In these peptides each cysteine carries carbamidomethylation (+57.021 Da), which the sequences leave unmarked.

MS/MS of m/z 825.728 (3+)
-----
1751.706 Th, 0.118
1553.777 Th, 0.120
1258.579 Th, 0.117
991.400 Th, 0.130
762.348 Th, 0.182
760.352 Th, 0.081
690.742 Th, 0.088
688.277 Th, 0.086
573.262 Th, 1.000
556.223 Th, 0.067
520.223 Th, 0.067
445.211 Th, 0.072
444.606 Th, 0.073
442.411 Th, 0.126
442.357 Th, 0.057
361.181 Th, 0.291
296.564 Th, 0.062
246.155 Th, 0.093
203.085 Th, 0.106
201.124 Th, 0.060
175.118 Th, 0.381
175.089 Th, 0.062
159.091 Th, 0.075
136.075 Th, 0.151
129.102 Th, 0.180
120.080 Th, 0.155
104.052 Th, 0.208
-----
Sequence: MAIELAEKEGADILMATDPDADR
Reliability: 0.90
Modified residues: none; Calculated mass: 2474.1669 Da; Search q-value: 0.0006; Source protein: Phosphoglucomutase (HMPREF9195_01812, A0AA87NTH3); Position in protein: 291-313
Ions assigned: Imm-M 104.052 | a(2)+ 175.089 | y(1)+ 175.118 | b(2)+ 203.085 | y(3)+ 361.181 | b(4)+ 445.211 | y(5)-NH3+ 556.223 | y(5)+ 573.262 | y(6)+ 688.277 | y(9)+ 991.400 | b(12)+ 1258.579

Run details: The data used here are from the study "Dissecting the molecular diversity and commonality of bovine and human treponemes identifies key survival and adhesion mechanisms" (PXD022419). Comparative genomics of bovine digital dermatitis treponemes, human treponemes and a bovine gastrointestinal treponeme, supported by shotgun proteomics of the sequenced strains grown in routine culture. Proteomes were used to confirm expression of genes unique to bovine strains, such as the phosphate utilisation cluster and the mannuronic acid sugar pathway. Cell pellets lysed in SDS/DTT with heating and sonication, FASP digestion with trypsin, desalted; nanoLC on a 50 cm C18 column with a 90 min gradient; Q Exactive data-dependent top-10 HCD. Sample conditions: material: cell pellet. Protease: trypsin. Tandem mass spectra were obtained on Q Exactive.